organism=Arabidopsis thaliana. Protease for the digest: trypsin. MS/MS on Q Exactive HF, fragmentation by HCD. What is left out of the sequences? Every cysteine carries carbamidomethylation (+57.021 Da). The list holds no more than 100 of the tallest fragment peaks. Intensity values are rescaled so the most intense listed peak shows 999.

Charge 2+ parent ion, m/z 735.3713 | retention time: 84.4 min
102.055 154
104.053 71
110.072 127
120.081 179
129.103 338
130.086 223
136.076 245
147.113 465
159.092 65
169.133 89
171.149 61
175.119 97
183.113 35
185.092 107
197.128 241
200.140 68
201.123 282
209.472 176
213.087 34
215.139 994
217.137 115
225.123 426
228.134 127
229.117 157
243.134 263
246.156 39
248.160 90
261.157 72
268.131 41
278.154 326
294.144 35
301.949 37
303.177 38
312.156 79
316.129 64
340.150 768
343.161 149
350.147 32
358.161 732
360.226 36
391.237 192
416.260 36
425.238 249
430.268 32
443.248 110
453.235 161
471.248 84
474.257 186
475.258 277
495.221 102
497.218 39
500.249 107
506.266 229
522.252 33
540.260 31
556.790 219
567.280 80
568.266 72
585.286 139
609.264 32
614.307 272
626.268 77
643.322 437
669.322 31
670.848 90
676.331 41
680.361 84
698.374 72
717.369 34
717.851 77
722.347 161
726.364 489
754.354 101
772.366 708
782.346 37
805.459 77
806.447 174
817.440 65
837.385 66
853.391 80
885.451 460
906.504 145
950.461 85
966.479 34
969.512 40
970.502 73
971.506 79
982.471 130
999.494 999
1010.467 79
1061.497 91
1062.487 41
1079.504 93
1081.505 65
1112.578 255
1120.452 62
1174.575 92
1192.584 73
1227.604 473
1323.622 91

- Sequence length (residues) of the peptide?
  The peptide has 12 residues.

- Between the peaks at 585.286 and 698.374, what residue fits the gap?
  A residue mass of 113.084, that of leucine or isoleucine (L/I), matches the observed gap of 113.088.

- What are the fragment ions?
  y1 at 147.113, y2 at 278.154, y3 at 391.237, y4 at 506.266, y5 at 643.322, y6 at 772.366, y7 at 885.451, y8 at 999.494, y8++ at 500.249, y9 at 1112.578, y9++ at 556.790, y10 at 1227.604, y10++ at 614.307, y11++ at 670.848, b2 at 243.134, b3 at 358.161, b4 at 471.248, b5 at 585.286, b6 at 698.374, b9 at 1079.504, b9++ at 540.260, b10 at 1192.584, b11 at 1323.622, y1-H2O at 129.103, y1-NH3 at 130.086, y6-H2O at 754.354, y8-NH3 at 982.471, b2-H2O at 225.123, b3-H2O at 340.150, b4-H2O at 453.235, b5-H2O at 567.280, b5-NH3 at 568.266, b6-H2O at 680.361, b9-H2O at 1061.497, b10-H2O at 1174.575, a1 at 102.055, a2 at 215.139, a4 at 443.248, precursor-H2O++ at 726.364, int(IN-CO) at 200.140, int(LD-CO) at 201.123, int(IN) at 228.134, int(LD) at 229.117, int(DIN) at 343.161, int(IEHD) at 495.221, int(HDLM) at 497.218, imm. M at 104.053, imm. H at 110.072

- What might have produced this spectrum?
  ELDINIEHDLMK
P(correct): 0.99

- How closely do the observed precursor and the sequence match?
  A theoretical m/z of 735.3689 puts the error at +3.3 ppm.